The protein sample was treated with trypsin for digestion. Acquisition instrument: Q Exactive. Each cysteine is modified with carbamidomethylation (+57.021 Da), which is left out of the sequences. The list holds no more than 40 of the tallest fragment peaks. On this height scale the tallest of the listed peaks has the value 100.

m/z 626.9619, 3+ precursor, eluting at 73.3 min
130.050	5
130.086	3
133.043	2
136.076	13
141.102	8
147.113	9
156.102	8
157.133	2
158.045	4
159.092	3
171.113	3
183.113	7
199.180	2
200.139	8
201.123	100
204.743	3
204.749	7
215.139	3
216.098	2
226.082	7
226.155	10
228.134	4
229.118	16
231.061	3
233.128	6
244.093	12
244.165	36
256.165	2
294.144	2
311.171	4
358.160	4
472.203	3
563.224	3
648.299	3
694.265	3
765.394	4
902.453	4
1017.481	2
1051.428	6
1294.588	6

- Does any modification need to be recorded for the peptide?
  None.

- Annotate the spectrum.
  201.123,a2
244.165,y2
229.118,b2
136.076,imm Y
244.093,internal EN
226.155,y2-H2O
147.113,y1
200.139,internal NI-CO
226.082,internal EN-H2O
1294.588,y11
228.134,internal NI
902.453,y7
765.394,y6
358.160,b3
472.203,b4
171.113,internal IG
130.086,y1-NH3
133.043,imm C(cam)
1017.481,y8
216.098,internal EN-CO

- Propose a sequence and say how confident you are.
  DIENIGGYDHTFCLPK (prob. 99%)

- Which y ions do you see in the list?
  y1, y2, y6, y7, y8 and y11.